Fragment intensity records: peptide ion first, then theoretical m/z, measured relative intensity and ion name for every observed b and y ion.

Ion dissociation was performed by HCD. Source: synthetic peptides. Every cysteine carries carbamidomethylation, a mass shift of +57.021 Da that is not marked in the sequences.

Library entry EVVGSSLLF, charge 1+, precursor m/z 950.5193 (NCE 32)
166.086 8 <y1>; 229.118 100 <b2>; 279.170 40 <y2>; 328.187 45 <b3>; 385.208 45 <b4>; 472.240 30 <b5>
559.272 34 <b6>; 623.340 8 <y6>; 672.356 50 <b7>; 722.408 12 <y7>; 785.440 14 <b8>

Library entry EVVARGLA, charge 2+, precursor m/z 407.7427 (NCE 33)
229.118 17 <b2>; 328.187 2 <b3>; 416.262 66 <y4>; 487.299 100 <y5>; 586.367 81 <y6>; 685.436 2 <y7>

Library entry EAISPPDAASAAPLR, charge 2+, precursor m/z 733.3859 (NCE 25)
201.087 9 <b2>; 314.171 6 <b3>; 385.256 4 <y3>; 401.203 6 <b4>; 456.293 2 <y4>; 484.762 3 <y10++>
498.256 1 <b5>; 527.330 1 <y5>; 533.288 100 <y11++>; 576.804 16 <y12++>; 614.362 3 <y6>; 633.346 1 <y13++>
685.399 4 <y7>; 756.436 3 <y8>; 871.463 1 <y9>; 968.516 14 <y10>; 1065.569 37 <y11>; 1152.601 18 <y12>